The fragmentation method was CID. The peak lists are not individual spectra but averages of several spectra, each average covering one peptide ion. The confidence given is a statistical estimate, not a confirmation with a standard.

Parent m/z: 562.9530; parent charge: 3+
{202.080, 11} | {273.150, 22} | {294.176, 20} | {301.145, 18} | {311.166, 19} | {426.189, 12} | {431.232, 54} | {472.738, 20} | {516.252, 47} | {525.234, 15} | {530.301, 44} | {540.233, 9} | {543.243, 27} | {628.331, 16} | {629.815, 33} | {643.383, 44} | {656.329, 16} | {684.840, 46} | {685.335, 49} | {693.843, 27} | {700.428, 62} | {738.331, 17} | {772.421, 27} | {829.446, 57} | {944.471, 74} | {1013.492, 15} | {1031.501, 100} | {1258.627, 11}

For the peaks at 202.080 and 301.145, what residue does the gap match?
It works out to 99.065, which fits valine (V) (residue mass 99.068).

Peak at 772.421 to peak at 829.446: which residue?
The residue matching the gap of 57.025 is glycine (G), residue mass 57.021.

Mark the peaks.
294.176 [y2] | 431.232 [y3] | 530.301 [y4] | 643.383 [y5] | 772.421 [y6] | 829.446 [y7] | 944.471 [y8] | 472.738 [y8(2+)] | 1031.501 [y9] | 516.252 [y9(2+)] | 1258.627 [y12] | 629.815 [y12(2+)] | 693.843 [y13(2+)] | 202.080 [b3] | 301.145 [b4] | 543.243 [b7] | 656.329 [b8] | 1013.492 [y9-18] | 684.840 [y13-18(2+)] | 685.335 [y13-17(2+)] | 525.234 [b7-18] | 273.150 [a4] | 628.331 [a8]

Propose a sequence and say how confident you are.
SGGVQGGISN(deam)GEIVHFK
Estimated probability: 99%

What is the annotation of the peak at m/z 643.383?
m/z: 643.383 | Ion: y5 | Description: the last 5 residues (IVHFK), charge 1+

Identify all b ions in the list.
b3, b4, b7 and b8.

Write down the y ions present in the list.
y2, y3, y4, y5, y6, y7, y8, y9, y12 and y13.

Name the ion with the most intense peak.
The ion at m/z 1031.501 is y9, corresponding to the last 9 residues (SNGEIVHFK), charge 1+.